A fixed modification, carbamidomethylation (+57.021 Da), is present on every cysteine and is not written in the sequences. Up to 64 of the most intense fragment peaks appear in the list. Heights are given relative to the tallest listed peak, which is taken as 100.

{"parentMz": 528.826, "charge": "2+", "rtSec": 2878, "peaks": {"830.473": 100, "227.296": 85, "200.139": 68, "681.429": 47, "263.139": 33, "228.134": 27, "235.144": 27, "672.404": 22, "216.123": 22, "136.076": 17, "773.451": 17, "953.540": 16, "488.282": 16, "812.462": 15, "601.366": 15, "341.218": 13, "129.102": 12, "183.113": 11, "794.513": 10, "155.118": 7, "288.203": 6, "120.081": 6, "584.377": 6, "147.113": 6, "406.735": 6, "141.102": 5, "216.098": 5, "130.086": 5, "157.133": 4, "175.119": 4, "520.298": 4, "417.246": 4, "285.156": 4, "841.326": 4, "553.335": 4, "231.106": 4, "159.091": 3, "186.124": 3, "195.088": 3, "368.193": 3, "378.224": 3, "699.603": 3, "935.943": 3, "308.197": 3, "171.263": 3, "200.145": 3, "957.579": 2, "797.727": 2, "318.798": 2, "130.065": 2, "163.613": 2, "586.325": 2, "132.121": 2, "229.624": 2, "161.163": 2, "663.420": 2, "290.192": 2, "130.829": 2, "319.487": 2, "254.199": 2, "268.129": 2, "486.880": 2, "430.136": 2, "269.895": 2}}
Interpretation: VYIPPIINK, 0.99
Molecular formula: C52H85N11O12
Calculated monoisotopic mass: 1055.6379 Da
Bonds covered: 5 of 8
Protein: Hemicentin-1 (HMCN1, Q96RW7)
Taxon: Homo sapiens
Precursor neutral mass: 1055.637 Da
Interpreted peaks: y6 681.429; b2 263.139; a2 235.144; Y immonium 136.076; y6^2+ 341.218; y1-18 129.102; y7 794.513; y5 584.377; y1 147.113; y1-17 130.086; internal IPP 308.197; y8 957.579

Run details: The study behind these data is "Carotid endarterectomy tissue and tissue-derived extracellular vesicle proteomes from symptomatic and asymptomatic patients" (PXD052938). The sample under study is from Homo sapiens. The protease used was trypsin. Instrument: Orbitrap Exploris 480 (fragmentation by HCD).